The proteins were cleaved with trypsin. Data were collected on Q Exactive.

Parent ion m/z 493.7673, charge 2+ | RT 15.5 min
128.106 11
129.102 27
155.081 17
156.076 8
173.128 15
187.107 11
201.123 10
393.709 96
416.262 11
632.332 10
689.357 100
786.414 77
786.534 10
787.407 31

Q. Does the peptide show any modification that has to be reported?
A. No modification to report.

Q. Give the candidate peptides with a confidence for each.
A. VTPGSEQIR
Estimated confidence: firm

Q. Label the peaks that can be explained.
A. 416.262: y3 +QIR, 632.332: y5 +SE, 689.357: y6 +G, 786.414: y7 +P, 393.709: y7^2, 201.123: b2 +VT, 173.128: a2, 155.081: internal PG

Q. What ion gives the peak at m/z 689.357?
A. The peak at m/z 689.357 is y6: the last 6 residues (GSEQIR), charge 1+.

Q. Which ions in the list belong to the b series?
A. b2.

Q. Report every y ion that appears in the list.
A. y3, y5, y6 and y7.